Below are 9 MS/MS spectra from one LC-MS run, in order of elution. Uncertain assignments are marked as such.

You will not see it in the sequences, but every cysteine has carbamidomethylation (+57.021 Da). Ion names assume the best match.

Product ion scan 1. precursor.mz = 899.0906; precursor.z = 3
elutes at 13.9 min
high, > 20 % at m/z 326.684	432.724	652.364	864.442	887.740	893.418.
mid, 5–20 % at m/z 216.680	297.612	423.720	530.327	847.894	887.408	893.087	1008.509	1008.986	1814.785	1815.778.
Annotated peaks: 326.68 y5^2, 423.72 y7-18^2, 432.72 y7^2, 652.36 y5, 847.89 y15^2, 864.44 y7, 893.09 prec-18^3, 893.42 prec-17^3, 1814.79 b17-17, 1815.78 b17-17 M+1
Top candidate: QNGDHQLAHTSYVGHADPDHRPSR 0.60
Precursor neutral mass: 2694.250 Da

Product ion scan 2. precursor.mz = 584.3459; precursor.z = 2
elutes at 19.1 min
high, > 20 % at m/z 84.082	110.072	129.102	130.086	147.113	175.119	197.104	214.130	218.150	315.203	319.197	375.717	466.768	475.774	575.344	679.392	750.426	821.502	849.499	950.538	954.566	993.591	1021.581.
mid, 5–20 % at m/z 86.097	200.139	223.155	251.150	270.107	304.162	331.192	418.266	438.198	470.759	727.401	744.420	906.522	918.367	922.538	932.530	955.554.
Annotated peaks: 84.08 K-17 immonium, 86.10 L/I immonium, 129.10 y1-18, 130.09 y1-17, 147.11 y1, 197.10 b2-17, 200.14 y2-18, 214.13 b2, 218.15 y2, 319.20 y3, 331.19 b7-18^2, 375.72 b8^2, 418.27 y4, 466.77 b10-18^2, 475.77 b10^2, 575.34 prec-18^2, 679.39 b7, 727.40 y8-17, 744.42 y8, 750.43 b8, 821.50 a9, 849.50 b9, 932.53 b10-18, 950.54 b10, 954.57 y10, 993.59 a11, 1021.58 b11
Top candidate: GRPLPSAAVTAK 0.99
Explained intensity: 78%
Bonds covered: 7 of 11
Source protein: Type I-E CRISPR-associated protein Cas5/CasD (FRAAL0456, Q0RTG7)
Precursor neutral mass: 1166.677 Da

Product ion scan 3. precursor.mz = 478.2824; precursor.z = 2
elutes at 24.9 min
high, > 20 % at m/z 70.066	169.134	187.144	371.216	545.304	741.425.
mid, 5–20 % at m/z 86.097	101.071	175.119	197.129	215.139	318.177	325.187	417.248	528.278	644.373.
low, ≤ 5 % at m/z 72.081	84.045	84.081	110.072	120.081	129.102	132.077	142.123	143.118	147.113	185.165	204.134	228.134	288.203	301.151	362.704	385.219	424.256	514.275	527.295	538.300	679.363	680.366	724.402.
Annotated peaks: 70.07 P immonium, 72.08 V immonium, 84.05 Q-17 immonium, 84.08 K-17 immonium, 86.10 L/I immonium, 101.07 Q immonium, 129.10 y1-18, 147.11 y1, 187.14 a2, 197.13 b2-18, 204.13 y2, 215.14 b2, 228.13 internal VQ, 301.15 y3-17, 318.18 y3, 325.19 internal PVQ, 362.70 y7-17^2, 371.22 y7^2, 417.25 y4, 424.26 internal PVQV, 528.28 y5-17, 538.30 internal PVQVN, 545.30 y5, 644.37 y6, 724.40 y7-17, 741.43 y7
Top candidate: TIPVQVNGK 0.99
Explained intensity: 84%
Bonds covered: 7 of 8
Source protein: Leucine--tRNA ligase (leuS, Q0RCJ1)
Precursor neutral mass: 954.550 Da

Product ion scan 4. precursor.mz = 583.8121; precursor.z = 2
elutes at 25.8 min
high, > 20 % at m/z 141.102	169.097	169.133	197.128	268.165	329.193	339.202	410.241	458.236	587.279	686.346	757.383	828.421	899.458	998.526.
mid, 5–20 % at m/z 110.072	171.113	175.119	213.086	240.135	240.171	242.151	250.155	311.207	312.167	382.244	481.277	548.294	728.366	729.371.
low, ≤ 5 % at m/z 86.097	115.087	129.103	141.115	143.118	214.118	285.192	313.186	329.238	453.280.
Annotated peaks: 141.10 a2, 143.12 internal VA-28, 169.10 b2, 169.13 internal PV-28, 171.11 internal VA, 175.12 y1, 197.13 internal PV, 214.12 internal AAA, 240.17 a3, 242.15 internal VAA, 250.16 b3-18, 268.17 b3, 311.21 a4, 312.17 y3-17, 313.19 internal VAAA, 329.19 y3, 339.20 b4, 382.24 a5, 410.24 b5, 453.28 a6, 458.24 y4, 481.28 b6, 548.29 y11^2, 587.28 y5, 686.35 y6, 757.38 y7, 828.42 y8, 899.46 y9, 998.53 y10
Top candidate: APVAAAVEEPGR 0.99
Explained intensity: 95%
Bonds covered: 10 of 11
Source protein: DNA polymerase III, beta chain (FRAAL1257, Q0RRA2)
Precursor neutral mass: 1165.610 Da

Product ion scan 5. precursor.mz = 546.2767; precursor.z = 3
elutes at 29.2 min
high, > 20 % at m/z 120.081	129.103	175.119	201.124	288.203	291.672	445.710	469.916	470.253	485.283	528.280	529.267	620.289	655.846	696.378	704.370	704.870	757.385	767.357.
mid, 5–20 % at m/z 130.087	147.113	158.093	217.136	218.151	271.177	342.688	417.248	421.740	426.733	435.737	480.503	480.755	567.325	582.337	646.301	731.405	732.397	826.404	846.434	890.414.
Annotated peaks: 120.08 F immonium, 129.10 y1-18, 130.09 y1-17, 147.11 y1, 201.12 a2, 218.15 y2, 426.73 b7-18^2, 435.74 b7^2, 620.29 y6, 757.39 b6, 767.36 y7
Top candidate: DIERDKIFSADEAK 0.90
Explained intensity: 27%
Bonds covered: 5 of 13
Source protein: ATP-dependent Clp protease proteolytic subunit (clpP, Q0RPH2)
Precursor neutral mass: 1635.808 Da
Likely co-fragmented peptide: GGLPGGSKDGLGGPPGGRV (3+), giving 485.28 y5, 582.34 y6, 696.38 y8, 826.40 b10

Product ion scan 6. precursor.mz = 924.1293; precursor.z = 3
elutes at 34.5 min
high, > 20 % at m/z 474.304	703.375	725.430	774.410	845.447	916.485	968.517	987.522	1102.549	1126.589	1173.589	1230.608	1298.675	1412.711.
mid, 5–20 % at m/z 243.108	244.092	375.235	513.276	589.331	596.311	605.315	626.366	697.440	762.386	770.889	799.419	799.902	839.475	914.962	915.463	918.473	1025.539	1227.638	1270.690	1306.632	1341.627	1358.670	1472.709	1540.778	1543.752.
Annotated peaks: 243.11 internal NQ, 244.09 internal DQ, 375.24 y3, 474.30 y4, 513.28 b4, 589.33 y5, 605.32 b11-18^2, 626.37 b5, 697.44 a6, 703.38 y6, 725.43 b6, 770.89 b14^2, 774.41 y7, 839.48 b7, 845.45 y8, 916.49 y9, 968.52 b8, 987.52 y10, 1025.54 b9, 1102.55 y11, 1126.59 b10, 1173.59 y12, 1227.64 b11, 1230.61 y13, 1298.68 b12, 1358.67 y14, 1412.71 b13, 1472.71 y15, 1540.78 b14, 1543.75 y16
Top candidate: LRDQLVNEGTTANQGADAAAANDVTVR 0.99
Explained intensity: 92%
Bonds covered: 21 of 26
Source protein: Polysaccharide chain length determinant N-terminal domain-containing protein (FRAAL6249, Q0RCF3)
Precursor neutral mass: 2769.366 Da

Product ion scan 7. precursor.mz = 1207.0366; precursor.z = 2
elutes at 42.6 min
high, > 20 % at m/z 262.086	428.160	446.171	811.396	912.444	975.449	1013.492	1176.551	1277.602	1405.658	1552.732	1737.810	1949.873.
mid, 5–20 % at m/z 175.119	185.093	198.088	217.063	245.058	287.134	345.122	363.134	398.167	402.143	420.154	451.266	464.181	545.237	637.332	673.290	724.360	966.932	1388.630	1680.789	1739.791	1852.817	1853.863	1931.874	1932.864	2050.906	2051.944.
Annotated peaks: 175.12 y1, 198.09 b2-64, 245.06 b2-17, 262.09 b2, 345.12 b3-18, 363.13 b3, 398.17 internal PDGQ, 446.17 b4-18, 451.27 y3, 464.18 b4, 545.24 internal PDGQF, 637.33 y5, 673.29 internal PDGQFQ, 724.36 y6, 811.40 y7, 912.44 y8, 966.93 y17-17^2, 975.45 y17^2, 1013.49 y9, 1176.55 y10, 1277.60 y11, 1388.63 y12-17, 1405.66 y12, 1552.73 y13, 1680.79 y14, 1737.81 y15, 1931.87 y17-18, 1932.86 y17-17, 1949.87 y17
Top candidate: M(ox)NTTPDGQFQTYTTSSGEYIR 0.99
Explained intensity: 87%
Bonds covered: 16 of 20
Source protein: Pyruvate dehydrogenase E1 component (aceE, Q0RFQ0)
Precursor neutral mass: 2412.059 Da

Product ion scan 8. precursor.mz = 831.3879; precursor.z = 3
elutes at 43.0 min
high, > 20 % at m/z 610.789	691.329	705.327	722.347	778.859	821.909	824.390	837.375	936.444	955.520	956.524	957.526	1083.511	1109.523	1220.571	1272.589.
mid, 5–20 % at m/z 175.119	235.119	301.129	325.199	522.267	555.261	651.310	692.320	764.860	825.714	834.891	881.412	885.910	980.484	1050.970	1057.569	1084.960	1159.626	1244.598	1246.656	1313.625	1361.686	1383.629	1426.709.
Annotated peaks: 175.12 y1, 301.13 internal YH, 325.20 b3, 522.27 y4, 555.26 b11^2, 610.79 y10^2, 651.31 y5, 692.32 y11^2, 705.33 b13^2, 722.35 y6, 778.86 b14^2, 824.39 b8, 825.71 prec-17^3, 834.89 y14^2, 837.38 y7, 881.41 b9, 885.91 b16^2, 936.44 y8, 980.48 b10, 1083.51 y9, 1109.52 b11, 1220.57 y10, 1244.60 a12, 1272.59 b12, 1383.63 y11
Top candidate: APRPGETDGVEYHFVDAEEFAR 0.99
Explained intensity: 65%
Bonds covered: 13 of 21
Source protein: Guanylate kinase (gmk, Q0RF84)
Precursor neutral mass: 2491.142 Da

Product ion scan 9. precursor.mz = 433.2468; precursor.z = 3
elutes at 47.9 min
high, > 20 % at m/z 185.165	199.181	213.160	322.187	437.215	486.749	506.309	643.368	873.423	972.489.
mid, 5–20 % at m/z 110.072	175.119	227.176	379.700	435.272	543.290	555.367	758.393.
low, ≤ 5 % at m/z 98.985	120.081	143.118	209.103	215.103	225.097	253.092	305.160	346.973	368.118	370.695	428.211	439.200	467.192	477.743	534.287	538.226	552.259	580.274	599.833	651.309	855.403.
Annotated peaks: 110.07 H immonium, 120.08 F immonium, 175.12 y1, 185.17 a2, 199.18 internal LI-28, 209.10 internal HA, 213.16 b2, 215.10 internal VD, 225.10 internal DH-28, 227.18 internal LI, 253.09 internal DH, 305.16 y2-17, 322.19 y2, 368.12 internal DDH, 370.70 y6-18^2, 379.70 y6^2, 428.21 y7-18^2, 435.27 y3, 437.22 y7^2, 467.19 internal VDDH, 477.74 y8-18^2, 486.75 y8^2, 506.31 y4, 534.29 y9-18^2, 543.29 y9^2, 599.83 y10^2, 643.37 y5, 758.39 y6, 855.40 y7-18, 873.42 y7, 972.49 y8
Top candidate: VLIVDDHALFR 0.99
Explained intensity: 95%
Bonds covered: 10 of 10
Source protein: Uncharacterized protein (FRAAL1304, Q0RR57)
Precursor neutral mass: 1296.719 Da

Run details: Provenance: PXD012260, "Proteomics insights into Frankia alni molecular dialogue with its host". The biological source of the sample is Frankia alni ACN14a. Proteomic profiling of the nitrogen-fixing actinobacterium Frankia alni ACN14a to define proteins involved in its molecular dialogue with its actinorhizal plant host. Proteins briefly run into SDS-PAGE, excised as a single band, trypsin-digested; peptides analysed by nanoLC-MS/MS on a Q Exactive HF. Conditions of this sample: strain: ACN14a. Proteins were proteolysed with trypsin.